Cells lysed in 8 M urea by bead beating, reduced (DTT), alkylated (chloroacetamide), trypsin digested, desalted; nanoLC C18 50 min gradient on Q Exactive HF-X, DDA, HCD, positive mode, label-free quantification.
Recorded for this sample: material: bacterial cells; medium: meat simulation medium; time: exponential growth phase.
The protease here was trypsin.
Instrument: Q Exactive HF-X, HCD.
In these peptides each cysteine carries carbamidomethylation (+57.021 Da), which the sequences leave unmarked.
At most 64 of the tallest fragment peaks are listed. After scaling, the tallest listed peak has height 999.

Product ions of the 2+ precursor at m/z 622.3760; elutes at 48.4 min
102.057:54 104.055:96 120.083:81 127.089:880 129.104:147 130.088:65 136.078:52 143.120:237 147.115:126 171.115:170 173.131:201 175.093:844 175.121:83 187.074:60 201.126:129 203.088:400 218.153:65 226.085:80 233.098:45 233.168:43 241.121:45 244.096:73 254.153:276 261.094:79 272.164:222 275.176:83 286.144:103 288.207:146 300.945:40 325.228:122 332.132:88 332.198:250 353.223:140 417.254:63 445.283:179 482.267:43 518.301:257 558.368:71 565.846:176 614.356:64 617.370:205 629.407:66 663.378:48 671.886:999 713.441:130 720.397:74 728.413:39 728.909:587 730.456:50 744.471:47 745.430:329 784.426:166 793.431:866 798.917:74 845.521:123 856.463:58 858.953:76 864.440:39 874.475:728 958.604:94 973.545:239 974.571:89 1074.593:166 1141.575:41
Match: N(deam)AVLTLELGGKK
Probability correct: 80%
Alternative assignments: -
Fragment ions:
129.104: y1-H2O
147.115: y1
845.521: y8
286.144: b3
958.604: y9
130.088: y1-NH3
614.356: y6-NH3
187.074: b2
102.057: immonium E
744.471: y7
482.267: b5-H2O